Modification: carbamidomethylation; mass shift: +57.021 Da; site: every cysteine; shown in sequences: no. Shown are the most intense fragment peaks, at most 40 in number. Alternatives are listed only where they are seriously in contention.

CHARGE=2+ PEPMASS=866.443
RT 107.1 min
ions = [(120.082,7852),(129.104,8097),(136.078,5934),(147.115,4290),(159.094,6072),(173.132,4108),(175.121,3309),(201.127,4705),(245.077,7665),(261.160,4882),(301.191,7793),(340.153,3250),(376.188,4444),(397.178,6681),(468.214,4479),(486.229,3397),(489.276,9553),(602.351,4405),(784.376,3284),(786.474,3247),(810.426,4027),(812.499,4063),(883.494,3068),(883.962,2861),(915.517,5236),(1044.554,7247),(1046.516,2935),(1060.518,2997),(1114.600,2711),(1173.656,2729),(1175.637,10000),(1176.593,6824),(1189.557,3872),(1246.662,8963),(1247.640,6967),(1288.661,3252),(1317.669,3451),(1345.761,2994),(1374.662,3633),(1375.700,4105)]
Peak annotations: y1 147.115 | y2 261.160 | y3 376.188 | y4 489.276 | y5 602.351 | y7 786.474 | y8 915.517 | y9 1044.554 | y12 1317.669 | b2 245.077 | b5 486.229 | y1-H2O 129.104 | b3-H2O 340.153 | b4-H2O 397.178 | b5-H2O 468.214
Proposed sequence: EDLGAAMEEALILDNK (prob. 99%)
Theoretical neutral mass: 1730.8397 Da; Share of listed intensity explained: 40%; Cleavages seen: 11 of 15; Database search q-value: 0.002; Protein's organism: Homo sapiens; Specificity: one end was not made by the enzyme

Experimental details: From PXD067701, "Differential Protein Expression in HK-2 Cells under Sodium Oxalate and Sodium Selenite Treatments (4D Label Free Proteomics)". The sample originates from Homo sapiens. Recorded for this sample: strain: HK-2; material: cells. The sample was digested using trypsin. Note that the data were acquired on Q Exactive with HCD fragmentation.